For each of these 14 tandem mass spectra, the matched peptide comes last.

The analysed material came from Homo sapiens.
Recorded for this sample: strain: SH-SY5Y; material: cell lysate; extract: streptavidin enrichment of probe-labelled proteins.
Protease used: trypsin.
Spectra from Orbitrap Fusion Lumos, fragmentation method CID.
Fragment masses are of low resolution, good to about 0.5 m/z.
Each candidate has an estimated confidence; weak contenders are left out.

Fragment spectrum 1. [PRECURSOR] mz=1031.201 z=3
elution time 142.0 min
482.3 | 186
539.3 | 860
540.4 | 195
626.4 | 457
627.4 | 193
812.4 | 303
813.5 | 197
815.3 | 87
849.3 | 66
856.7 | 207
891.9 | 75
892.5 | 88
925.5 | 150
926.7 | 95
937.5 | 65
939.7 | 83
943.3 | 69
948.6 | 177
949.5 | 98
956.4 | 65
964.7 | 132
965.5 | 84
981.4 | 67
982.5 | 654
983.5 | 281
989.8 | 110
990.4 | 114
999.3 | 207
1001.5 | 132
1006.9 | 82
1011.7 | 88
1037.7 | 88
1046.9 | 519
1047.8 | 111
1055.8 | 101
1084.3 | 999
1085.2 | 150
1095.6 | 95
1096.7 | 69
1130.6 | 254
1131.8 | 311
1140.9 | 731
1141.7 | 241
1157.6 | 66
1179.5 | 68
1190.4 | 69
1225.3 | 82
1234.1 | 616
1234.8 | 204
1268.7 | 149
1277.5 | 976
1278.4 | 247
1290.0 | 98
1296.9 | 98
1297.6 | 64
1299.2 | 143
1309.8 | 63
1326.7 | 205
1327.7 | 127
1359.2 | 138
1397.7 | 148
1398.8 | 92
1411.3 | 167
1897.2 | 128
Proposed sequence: [+229.1629]-ASSDGPAGEEPVAGQEALTLGLWSGPLPR (90%)
Fragment assignments: 482.3 y(4)+, 539.3 y(5)+, 626.4 y(6)+, 812.4 y(7)+, 925.5 y(8)+, 982.5 y(9)+, 1095.6 y(10)+, 1309.8 y(12)+, 981.4 y(19)++, 1001.5 b(9)+, 1326.7 b(12)+, 1397.7 b(13)+, 856.7 b(16)++, 891.9 b(17)++, 948.6 b(18)++, 999.3 b(19)++, 1055.8 b(20)++, 1084.3 b(21)++, 1140.9 b(22)++, 1234.1 b(23)++, 1277.5 b(24)++, 939.7 b(18)-H2O++, 1131.8 b(22)-H2O++, 1296.9 b(25)-H2O++, 540.4 y(5)+ isotope, 627.4 y(6)+ isotope, 813.5 y(7)+ isotope, 926.7 y(8)+ isotope, 983.5 y(9)+ isotope, 1096.7 y(10)+ isotope, 1327.7 b(12)+ isotope, 1398.8 b(13)+ isotope

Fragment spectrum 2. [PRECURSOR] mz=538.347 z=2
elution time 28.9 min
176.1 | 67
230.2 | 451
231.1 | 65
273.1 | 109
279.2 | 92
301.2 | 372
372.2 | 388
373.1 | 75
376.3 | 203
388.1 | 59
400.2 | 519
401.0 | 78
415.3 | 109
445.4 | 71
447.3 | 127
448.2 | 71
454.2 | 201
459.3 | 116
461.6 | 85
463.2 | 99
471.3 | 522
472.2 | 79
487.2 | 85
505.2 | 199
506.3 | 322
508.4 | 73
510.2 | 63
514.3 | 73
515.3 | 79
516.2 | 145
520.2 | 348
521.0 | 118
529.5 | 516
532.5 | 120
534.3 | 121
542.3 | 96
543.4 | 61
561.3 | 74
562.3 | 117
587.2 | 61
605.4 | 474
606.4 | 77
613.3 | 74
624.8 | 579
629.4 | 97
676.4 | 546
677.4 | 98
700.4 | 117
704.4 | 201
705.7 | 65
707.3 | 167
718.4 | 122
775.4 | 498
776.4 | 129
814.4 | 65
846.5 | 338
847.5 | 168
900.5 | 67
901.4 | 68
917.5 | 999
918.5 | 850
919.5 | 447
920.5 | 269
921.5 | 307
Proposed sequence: [+229.1629]-AVAAASK[+229.1629] (99%)
Fragment assignments: 376.3 y(1)+, 463.2 y(2)+, 534.3 y(3)+, 605.4 y(4)+, 676.4 y(5)+, 775.4 y(6)+, 301.2 b(1)+, 400.2 b(2)+, 471.3 b(3)+, 542.3 b(4)+, 613.3 b(5)+, 700.4 b(6)+, 445.4 y(2)-H2O+, 454.2 b(3)-NH3+, 273.1 a(1)+, 372.2 a(2)+, 514.3 a(4)+, 529.5 parent-H2O++, 401.0 b(2)+ isotope, 472.2 b(3)+ isotope, 606.4 y(4)+ isotope, 677.4 y(5)+ isotope, 776.4 y(6)+ isotope

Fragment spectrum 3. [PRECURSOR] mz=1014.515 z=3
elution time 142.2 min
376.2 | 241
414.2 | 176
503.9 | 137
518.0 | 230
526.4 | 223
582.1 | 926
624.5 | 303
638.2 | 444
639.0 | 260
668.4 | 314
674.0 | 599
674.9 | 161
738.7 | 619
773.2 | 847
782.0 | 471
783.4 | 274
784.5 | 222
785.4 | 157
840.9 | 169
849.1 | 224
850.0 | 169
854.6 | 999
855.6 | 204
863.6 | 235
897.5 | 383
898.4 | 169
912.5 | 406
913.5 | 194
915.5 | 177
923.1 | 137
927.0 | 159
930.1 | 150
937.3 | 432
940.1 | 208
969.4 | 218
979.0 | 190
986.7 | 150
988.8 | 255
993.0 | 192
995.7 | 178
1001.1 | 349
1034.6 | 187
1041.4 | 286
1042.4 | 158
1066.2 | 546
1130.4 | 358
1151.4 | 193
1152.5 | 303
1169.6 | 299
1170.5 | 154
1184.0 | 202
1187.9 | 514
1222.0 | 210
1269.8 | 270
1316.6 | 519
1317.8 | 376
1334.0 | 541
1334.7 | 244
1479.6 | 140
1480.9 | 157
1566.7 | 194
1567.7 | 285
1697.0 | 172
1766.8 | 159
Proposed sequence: [+229.1629]-ALPLC[+57.0215]LHQIAESYFQEEDYEK[+229.1629] (99%)
Fragment assignments: 376.2 y(1)+, 668.4 y(3)+, 783.4 y(4)+, 912.5 y(5)+, 1041.4 y(6)+, 1169.6 y(7)+, 1316.6 y(8)+, 1479.6 y(9)+, 1566.7 y(10)+, 1766.8 y(12)+, 414.2 b(2)+, 624.5 b(4)+, 897.5 b(6)+, 1034.6 b(7)+, 518.0 b(7)++, 582.1 b(8)++, 674.0 b(10)++, 738.7 b(11)++, 782.0 b(12)++, 863.6 b(13)++, 937.3 b(14)++, 1001.1 b(15)++, 1130.4 b(17)++, 1187.9 b(18)++, 1334.0 b(20)++, 1152.5 y(7)-NH3+, 995.7 y(14)-H2O++, 854.6 b(13)-H2O++, 898.4 b(6)+ isotope, 913.5 y(5)+ isotope, 1042.4 y(6)+ isotope, 1170.5 y(7)+ isotope, 1317.8 y(8)+ isotope

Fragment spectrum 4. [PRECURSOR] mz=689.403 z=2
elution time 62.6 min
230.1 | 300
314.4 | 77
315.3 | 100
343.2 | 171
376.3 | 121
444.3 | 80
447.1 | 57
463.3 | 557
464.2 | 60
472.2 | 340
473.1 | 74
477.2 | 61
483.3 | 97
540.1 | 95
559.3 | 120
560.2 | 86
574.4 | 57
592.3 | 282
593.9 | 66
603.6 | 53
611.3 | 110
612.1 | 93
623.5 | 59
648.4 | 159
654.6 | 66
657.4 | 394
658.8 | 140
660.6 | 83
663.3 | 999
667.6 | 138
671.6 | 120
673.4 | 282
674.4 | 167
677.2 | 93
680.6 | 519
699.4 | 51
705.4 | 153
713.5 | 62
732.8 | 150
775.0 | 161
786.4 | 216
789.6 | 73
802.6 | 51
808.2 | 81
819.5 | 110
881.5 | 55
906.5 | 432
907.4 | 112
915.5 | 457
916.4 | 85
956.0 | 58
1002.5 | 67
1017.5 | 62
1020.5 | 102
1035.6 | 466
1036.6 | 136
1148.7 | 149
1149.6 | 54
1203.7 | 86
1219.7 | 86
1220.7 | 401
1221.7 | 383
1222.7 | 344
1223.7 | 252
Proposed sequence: [+229.1629]-IESNLESK[+229.1629] (99%)
Fragment assignments: 376.3 y(1)+, 463.3 y(2)+, 592.3 y(3)+, 705.4 y(4)+, 819.5 y(5)+, 906.5 y(6)+, 1035.6 y(7)+, 343.2 b(1)+, 472.2 b(2)+, 559.3 b(3)+, 673.4 b(4)+, 786.4 b(5)+, 915.5 b(6)+, 1002.5 b(7)+, 574.4 y(3)-H2O+, 802.6 y(5)-NH3+, 1017.5 y(7)-H2O+, 315.3 a(1)+, 444.3 a(2)+, 680.6 parent-H2O++, 464.2 y(2)+ isotope, 473.1 b(2)+ isotope, 907.4 y(6)+ isotope, 916.4 b(6)+ isotope, 1036.6 y(7)+ isotope

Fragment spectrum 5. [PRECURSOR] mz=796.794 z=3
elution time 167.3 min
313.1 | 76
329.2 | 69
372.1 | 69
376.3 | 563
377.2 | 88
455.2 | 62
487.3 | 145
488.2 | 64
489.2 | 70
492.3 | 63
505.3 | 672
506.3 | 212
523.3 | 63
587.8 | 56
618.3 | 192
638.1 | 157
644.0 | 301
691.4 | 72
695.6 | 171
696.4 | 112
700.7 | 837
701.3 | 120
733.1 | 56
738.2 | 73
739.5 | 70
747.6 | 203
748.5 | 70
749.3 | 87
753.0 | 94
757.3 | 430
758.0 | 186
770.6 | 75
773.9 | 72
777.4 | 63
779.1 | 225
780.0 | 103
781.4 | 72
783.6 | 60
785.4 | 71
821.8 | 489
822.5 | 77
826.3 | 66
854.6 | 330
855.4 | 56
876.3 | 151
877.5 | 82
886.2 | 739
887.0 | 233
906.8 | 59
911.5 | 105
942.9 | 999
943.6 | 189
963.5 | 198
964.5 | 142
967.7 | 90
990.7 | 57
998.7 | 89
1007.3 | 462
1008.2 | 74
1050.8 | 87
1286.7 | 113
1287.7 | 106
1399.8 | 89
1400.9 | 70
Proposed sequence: [+229.1629]-VYGPSTEPLLLLEEIEK[+229.1629] (99%)
Fragment assignments: 376.3 y(1)+, 505.3 y(2)+, 618.3 y(3)+, 876.3 y(5)+, 329.2 b(1)+, 492.3 b(2)+, 963.5 b(7)+, 1286.7 b(10)+, 644.0 b(10)++, 1399.8 b(11)+, 700.7 b(11)++, 757.3 b(12)++, 821.8 b(13)++, 886.2 b(14)++, 942.9 b(15)++, 1007.3 b(16)++, 487.3 y(2)-H2O+, 911.5 y(14)-H2O++, 691.4 b(11)-H2O++, 377.2 y(1)+ isotope, 506.3 y(2)+ isotope, 877.5 y(5)+ isotope, 964.5 b(7)+ isotope, 1287.7 b(10)+ isotope, 1400.9 b(11)+ isotope

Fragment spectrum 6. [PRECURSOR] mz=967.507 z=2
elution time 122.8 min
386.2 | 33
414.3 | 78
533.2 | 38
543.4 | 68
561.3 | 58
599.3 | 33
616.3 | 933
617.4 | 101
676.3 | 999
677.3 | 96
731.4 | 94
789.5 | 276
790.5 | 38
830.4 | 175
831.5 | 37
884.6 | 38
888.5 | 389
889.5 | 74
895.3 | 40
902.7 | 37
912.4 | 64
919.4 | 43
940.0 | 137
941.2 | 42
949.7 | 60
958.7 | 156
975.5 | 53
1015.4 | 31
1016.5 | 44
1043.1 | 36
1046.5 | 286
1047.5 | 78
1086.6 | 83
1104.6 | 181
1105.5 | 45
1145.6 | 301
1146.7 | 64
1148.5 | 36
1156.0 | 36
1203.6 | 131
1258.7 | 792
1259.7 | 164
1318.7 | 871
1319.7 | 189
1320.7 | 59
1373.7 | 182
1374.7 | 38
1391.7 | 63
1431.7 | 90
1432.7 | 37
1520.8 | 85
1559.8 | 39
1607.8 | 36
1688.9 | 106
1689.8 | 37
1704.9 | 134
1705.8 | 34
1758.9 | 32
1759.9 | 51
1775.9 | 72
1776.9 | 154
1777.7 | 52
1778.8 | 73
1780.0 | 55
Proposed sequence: [+229.1629]-EDSLGVWEEHFK[+229.1629] (90%)
Fragment assignments: 789.5 y(4)+, 1104.6 y(6)+, 1203.6 y(7)+, 1373.7 y(9)+, 561.3 b(3)+, 731.4 b(5)+, 830.4 b(6)+, 1016.5 b(7)+, 1145.6 b(8)+, 1086.6 y(6)-H2O+, 533.2 a(3)+, 958.7 parent-H2O++, 790.5 y(4)+ isotope, 831.5 b(6)+ isotope, 1105.5 y(6)+ isotope, 1146.7 b(8)+ isotope, 1374.7 y(9)+ isotope

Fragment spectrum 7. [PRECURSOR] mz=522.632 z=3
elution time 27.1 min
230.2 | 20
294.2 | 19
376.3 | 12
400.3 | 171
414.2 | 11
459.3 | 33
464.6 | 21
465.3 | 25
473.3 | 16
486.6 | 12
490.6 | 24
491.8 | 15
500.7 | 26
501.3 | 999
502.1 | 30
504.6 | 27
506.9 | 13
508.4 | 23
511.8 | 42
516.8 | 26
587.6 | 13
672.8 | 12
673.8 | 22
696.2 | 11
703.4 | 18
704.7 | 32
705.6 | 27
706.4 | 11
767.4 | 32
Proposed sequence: [+229.1629]-K[+229.1629]PDEDM[+15.9949]K[+229.1629] (90%)
Fragment assignments: 767.4 y(4)+, 400.3 b(3)++, 516.8 parent-H2O+++

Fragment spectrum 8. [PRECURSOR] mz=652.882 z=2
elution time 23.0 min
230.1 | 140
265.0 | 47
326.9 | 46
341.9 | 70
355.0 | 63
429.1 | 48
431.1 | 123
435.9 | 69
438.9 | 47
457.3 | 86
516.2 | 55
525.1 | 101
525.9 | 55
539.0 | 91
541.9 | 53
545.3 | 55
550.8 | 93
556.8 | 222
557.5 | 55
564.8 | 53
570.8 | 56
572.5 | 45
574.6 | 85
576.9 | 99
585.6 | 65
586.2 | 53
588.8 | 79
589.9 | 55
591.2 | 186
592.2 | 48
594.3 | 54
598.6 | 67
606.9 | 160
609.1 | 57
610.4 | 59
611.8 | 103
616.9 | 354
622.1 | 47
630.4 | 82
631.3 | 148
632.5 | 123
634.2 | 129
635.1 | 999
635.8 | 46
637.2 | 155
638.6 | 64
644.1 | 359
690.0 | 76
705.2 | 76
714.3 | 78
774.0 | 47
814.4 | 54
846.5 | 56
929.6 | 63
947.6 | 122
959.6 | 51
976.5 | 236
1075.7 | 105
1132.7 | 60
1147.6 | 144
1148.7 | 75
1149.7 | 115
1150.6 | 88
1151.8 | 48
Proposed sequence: [+229.1629]-VQQEQSK[+229.1629] (90%)
Fragment assignments: 591.2 y(3)+, 976.5 y(6)+, 457.3 b(2)+, 714.3 b(4)+, 929.6 b(6)+, 959.6 y(6)-NH3+, 429.1 a(2)+, 814.4 a(5)+, 644.1 parent-H2O++, 592.2 y(3)+ isotope

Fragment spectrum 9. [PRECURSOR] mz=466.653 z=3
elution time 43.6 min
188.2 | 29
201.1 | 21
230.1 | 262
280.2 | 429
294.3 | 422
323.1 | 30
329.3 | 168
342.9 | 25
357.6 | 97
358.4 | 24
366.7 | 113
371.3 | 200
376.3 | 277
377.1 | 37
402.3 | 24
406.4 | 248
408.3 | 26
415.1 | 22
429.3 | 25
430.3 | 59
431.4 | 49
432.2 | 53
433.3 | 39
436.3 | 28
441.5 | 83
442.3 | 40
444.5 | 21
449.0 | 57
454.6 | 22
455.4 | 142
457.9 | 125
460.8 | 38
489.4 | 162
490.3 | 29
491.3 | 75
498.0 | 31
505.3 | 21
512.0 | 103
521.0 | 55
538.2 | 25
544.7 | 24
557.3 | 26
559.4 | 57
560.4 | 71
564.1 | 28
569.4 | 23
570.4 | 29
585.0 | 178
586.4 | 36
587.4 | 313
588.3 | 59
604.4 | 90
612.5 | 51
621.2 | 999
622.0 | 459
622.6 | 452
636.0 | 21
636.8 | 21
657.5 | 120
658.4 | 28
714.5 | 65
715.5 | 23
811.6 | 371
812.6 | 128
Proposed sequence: [+229.1629]-K[+229.1629]PGPALK[+229.1629] (99%)
Fragment assignments: 376.3 y(1)+, 489.4 y(2)+, 560.4 y(3)+, 657.5 y(4)+, 329.3 y(4)++, 714.5 y(5)+, 357.6 y(5)++, 811.6 y(6)+, 406.4 y(6)++, 587.4 b(1)+, 294.3 b(1)++, 371.3 b(3)++, 455.4 b(5)++, 512.0 b(6)++, 559.4 a(1)+, 377.1 y(1)+ isotope, 490.3 y(2)+ isotope, 588.3 b(1)+ isotope, 658.4 y(4)+ isotope, 715.5 y(5)+ isotope, 812.6 y(6)+ isotope

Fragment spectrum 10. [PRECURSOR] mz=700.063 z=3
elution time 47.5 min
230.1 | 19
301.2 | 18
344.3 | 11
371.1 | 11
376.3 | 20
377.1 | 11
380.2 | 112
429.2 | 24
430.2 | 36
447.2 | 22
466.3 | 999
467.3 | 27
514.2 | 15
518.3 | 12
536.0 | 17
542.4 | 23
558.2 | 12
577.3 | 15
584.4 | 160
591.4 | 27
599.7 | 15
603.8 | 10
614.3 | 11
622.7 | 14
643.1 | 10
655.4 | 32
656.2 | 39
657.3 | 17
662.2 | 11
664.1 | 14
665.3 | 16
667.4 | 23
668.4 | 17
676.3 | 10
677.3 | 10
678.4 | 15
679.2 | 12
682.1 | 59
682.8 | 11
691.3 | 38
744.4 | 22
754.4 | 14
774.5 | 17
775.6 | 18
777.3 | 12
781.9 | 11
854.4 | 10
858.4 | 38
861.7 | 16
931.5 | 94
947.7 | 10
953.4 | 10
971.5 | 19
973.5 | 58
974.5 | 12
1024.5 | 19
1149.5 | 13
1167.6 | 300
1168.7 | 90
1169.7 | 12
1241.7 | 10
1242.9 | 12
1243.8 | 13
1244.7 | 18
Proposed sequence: [+229.1629]-GK[+229.1629]DGDPPGPIDNTK[+229.1629] (90%)
Fragment assignments: 591.4 y(3)+, 973.5 y(7)+, 1167.6 y(9)+, 584.4 y(9)++, 380.2 b(3)++, 931.5 b(5)+, 466.3 b(5)++, 974.5 y(7)+ isotope, 1168.7 y(9)+ isotope

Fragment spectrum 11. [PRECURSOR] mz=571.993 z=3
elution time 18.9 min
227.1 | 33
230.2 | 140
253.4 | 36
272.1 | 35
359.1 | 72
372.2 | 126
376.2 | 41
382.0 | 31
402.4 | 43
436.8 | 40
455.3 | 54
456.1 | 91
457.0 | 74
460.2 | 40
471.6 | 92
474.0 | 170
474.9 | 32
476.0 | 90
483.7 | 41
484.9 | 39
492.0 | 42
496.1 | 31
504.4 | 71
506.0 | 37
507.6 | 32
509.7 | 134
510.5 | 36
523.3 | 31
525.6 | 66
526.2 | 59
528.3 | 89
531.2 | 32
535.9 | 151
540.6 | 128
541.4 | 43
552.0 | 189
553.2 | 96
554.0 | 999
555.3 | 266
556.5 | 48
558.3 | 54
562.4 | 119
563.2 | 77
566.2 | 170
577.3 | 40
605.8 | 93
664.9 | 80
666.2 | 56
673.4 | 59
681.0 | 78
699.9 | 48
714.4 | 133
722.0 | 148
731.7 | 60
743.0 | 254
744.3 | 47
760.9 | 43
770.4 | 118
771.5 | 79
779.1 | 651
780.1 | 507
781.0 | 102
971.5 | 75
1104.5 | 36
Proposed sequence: [+229.1629]-GPAASTQEK[+229.1629]NPR (90%)
Fragment assignments: 272.1 y(2)+, 372.2 y(4)++, 455.3 b(3)+, 526.2 b(4)+, 971.5 b(8)+, 664.9 b(9)++, 722.0 b(10)++, 770.4 b(11)++, 714.4 b(6)+ or y(11)++, 566.2 parent-H2O+++

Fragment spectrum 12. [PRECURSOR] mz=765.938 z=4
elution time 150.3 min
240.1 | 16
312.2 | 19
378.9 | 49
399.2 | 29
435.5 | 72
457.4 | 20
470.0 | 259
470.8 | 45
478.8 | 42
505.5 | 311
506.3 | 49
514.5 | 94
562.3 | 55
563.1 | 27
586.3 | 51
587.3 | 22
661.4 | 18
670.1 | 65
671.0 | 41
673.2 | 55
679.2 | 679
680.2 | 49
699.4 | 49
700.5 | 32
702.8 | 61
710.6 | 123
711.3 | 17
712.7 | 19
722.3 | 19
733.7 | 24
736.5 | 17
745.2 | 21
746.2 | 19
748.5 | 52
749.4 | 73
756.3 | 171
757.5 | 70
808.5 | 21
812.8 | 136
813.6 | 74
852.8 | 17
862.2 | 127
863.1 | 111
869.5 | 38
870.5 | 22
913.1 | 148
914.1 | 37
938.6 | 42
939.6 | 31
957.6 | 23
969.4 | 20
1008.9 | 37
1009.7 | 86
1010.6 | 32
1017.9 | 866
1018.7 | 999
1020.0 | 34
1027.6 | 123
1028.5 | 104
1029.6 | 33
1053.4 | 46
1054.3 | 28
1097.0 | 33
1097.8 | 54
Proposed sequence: [+229.1629]-VQELGLSAPLTVLPTITC[+57.0215]GHTIEILR (90%)
Fragment assignments: 470.0 y(8)++, 812.8 y(14)++, 862.2 y(15)++, 1017.9 y(18)++, 679.2 y(18)+++, 457.4 b(2)+, 586.3 b(3)+, 699.4 b(4)+, 869.5 b(6)+, 1027.6 b(8)+, 514.5 b(8)++, 1009.7 b(8)-H2O+, 756.3 b(5)+ or y(13)++, 587.3 b(3)+ isotope, 870.5 b(6)+ isotope

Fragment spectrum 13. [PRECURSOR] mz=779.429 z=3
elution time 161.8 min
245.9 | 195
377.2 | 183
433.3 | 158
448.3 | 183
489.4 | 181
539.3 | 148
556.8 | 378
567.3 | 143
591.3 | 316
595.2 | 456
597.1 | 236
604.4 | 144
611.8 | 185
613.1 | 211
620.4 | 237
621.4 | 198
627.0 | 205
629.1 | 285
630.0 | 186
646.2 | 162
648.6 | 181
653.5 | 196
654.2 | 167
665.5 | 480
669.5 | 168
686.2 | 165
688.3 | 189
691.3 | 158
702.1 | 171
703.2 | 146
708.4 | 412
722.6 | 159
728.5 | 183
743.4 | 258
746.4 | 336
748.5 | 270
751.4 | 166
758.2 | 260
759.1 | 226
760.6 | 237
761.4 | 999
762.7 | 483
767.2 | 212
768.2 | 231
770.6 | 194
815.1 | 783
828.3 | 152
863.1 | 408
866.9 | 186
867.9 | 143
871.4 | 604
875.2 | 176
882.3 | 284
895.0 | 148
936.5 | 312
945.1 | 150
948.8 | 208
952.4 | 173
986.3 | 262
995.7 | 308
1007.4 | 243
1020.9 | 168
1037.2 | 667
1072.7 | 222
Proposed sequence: [+229.1629]-ILPFLSTEQAADILM[+15.9949]TTAR (90%)
Fragment assignments: 448.3 y(4)+, 595.2 y(5)+, 708.4 y(6)+, 936.5 y(8)+, 1007.4 y(9)+, 762.7 y(14)++, 665.5 b(10)++, 815.1 b(13)++, 871.4 b(14)++, 945.1 b(15)++, 995.7 b(16)++, 691.3 y(6)-NH3+, 1037.2 b(17)-H2O++, 1072.7 b(18)-H2O++

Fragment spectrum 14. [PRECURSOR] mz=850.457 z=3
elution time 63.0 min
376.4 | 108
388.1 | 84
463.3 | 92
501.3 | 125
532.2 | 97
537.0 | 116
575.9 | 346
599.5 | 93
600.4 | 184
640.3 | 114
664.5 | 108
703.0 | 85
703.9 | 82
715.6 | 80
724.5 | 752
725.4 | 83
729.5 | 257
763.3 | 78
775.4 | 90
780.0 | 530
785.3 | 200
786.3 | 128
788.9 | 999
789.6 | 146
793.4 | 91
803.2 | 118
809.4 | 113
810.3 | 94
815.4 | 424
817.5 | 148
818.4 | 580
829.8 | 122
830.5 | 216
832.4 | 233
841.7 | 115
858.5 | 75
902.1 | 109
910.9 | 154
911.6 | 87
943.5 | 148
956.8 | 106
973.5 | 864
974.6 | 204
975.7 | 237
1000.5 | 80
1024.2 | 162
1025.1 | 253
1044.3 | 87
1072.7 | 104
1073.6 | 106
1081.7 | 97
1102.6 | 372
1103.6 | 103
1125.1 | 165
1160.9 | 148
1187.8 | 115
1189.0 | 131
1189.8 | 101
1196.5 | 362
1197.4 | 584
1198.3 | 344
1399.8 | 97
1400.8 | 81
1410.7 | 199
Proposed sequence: [+229.1629]-ASLVEEDEPAEK[+229.1629]ENSSK[+229.1629] (99%)
Fragment assignments: 376.4 y(1)+, 463.3 y(2)+, 664.5 y(4)+, 793.4 y(5)+, 575.9 y(6)++, 724.5 y(9)++, 788.9 y(10)++, 910.9 y(12)++, 975.7 y(13)++, 1025.1 y(14)++, 1081.7 y(15)++, 1125.1 y(16)++, 388.1 b(2)+, 501.3 b(3)+, 729.5 b(5)+, 858.5 b(6)+, 973.5 b(7)+, 1102.6 b(8)+, 1399.8 b(11)+, 943.5 b(13)++, 1000.5 b(14)++, 1044.3 b(15)++, 775.4 y(5)-H2O+, 780.0 y(10)-H2O++, 830.5 a(6)+, 600.4 b(4)+ or b(9)++, 974.6 b(7)+ isotope, 1103.6 b(8)+ isotope, 1400.8 b(11)+ isotope